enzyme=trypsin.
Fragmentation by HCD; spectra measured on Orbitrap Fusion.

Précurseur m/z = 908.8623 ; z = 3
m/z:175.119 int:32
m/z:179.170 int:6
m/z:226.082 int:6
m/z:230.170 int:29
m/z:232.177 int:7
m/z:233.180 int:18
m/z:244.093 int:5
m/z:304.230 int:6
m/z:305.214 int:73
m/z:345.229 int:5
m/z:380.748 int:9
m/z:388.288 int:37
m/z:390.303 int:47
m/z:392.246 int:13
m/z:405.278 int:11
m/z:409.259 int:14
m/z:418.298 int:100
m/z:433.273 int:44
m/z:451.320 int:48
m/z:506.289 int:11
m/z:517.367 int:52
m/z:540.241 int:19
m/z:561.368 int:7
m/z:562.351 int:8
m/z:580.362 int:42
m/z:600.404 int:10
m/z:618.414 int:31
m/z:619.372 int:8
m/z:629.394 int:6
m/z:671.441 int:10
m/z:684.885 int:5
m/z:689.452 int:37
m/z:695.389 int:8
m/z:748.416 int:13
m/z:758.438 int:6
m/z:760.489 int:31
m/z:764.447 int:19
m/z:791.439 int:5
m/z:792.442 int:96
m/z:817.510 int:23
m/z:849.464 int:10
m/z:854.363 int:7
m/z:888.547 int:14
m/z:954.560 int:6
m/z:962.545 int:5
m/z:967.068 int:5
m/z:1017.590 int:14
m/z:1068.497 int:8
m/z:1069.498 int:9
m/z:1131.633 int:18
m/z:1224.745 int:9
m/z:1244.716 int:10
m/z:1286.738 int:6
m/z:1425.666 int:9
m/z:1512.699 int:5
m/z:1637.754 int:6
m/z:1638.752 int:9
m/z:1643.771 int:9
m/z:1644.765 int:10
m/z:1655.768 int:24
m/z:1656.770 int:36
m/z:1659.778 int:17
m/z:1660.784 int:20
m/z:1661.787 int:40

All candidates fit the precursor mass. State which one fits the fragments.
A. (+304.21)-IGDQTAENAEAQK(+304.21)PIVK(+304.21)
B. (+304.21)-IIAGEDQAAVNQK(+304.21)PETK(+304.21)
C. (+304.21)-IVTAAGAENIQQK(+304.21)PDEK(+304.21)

(+304.21)-IVTAAGAENIQQK(+304.21)PDEK(+304.21), listed as C. Count the b and y ions that match: 2 for A, 2 for B and 16 for C.

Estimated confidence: secure, 99%
Fragment assignments: 226.082 int EN-H2O; 244.093 int EN; 305.214 tag ion; 390.303 a1; 418.298 b1; 451.320 y1; 517.367 b2; 561.368 int QK(+304.21); 562.351 y2-H2O; 580.362 y2; 600.404 b3-H2O; 618.414 b3; 671.441 b4-H2O; 689.452 b4; 695.389 y3; 760.489 b5; 792.442 y4; 817.510 b6; 888.547 b7; 967.068 b13++; 1017.590 b8; 1131.633 b9; 1224.745 y5; 1244.716 b10
Likely co-fragmented peptide: (+304.21)-SGGIETIANEYSDR [z=2] - 175.119 y1; 506.289 b3; 540.241 y4; 619.372 b4; 748.416 b5; 849.464 b6; 854.363 y7; 962.545 b7; 1068.497 y9